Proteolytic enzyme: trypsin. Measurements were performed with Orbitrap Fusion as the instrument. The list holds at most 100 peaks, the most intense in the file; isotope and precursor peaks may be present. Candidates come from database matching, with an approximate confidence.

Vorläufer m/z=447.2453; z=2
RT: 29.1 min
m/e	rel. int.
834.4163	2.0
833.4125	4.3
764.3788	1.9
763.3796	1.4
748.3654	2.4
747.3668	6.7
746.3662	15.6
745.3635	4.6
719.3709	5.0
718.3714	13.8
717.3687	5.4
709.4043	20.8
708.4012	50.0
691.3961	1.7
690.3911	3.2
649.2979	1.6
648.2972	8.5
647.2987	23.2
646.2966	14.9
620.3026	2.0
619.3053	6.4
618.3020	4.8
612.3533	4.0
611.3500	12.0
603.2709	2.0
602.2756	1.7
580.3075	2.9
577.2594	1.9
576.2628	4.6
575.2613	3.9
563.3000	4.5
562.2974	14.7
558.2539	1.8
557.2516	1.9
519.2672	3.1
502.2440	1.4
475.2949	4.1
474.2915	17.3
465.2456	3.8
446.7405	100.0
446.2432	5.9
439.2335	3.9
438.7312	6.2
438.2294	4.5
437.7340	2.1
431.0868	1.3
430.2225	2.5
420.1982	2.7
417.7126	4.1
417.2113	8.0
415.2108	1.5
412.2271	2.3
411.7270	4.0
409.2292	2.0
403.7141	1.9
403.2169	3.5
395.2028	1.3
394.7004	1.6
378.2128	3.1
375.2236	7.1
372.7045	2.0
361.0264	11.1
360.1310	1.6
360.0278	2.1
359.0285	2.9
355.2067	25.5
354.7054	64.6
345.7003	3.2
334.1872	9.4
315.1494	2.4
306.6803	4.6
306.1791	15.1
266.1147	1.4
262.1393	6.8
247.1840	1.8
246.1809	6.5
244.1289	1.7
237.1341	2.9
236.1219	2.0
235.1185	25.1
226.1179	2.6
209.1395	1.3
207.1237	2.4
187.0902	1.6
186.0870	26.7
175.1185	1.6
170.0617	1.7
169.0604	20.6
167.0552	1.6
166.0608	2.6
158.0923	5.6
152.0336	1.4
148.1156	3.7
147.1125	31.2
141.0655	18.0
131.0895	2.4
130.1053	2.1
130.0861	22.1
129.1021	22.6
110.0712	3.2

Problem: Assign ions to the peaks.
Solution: {"147.1125": "y1", "262.1393": "y2", "375.2236": "y3", "474.2915": "y4", "611.3500": "y5", "306.1791": "y5²⁺", "708.4012": "y6", "354.7054": "y6²⁺", "411.7270": "y7²⁺", "186.0870": "b2", "420.1982": "b4", "519.2672": "b5", "129.1021": "y1-H2O", "130.0861": "y1-NH3", "244.1289": "y2-H2O", "690.3911": "y6-H2O", "345.7003": "y6-H2O²⁺", "403.2169": "y7-NH3²⁺", "169.0604": "b2-NH3", "266.1147": "b3-NH3", "502.2440": "b5-NH3", "158.0923": "a2", "438.7312": "precursor-NH3²⁺", "207.1237": "internal-PH-CO", "209.1395": "internal-HV-CO", "235.1185": "internal-PH", "237.1341": "internal-HV", "334.1872": "internal-PHV", "465.2456": "internal-HVLD", "562.2974": "internal-PHVLD", "110.0712": "imm H", "130.1053": "y1-H2O 13C", "131.0895": "y1-NH3 13C", "148.1156": "y1 13C", "170.0617": "b2-NH3 13C", "187.0902": "b2 13C", "236.1219": "internal-PH 13C", "306.6803": "y5²⁺ 13C", "355.2067": "y6²⁺ 13C", "412.2271": "y7²⁺ 13C", "439.2335": "precursor-NH3²⁺ 13C", "475.2949": "y4 13C", "563.3000": "internal-PHVLD 13C", "612.3533": "y5 13C", "691.3961": "y6-H2O 13C", "709.4043": "y6 13C"}

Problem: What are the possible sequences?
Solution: ANPHVLDK
ID confidence: confident

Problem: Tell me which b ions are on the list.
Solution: b2, b4 and b5.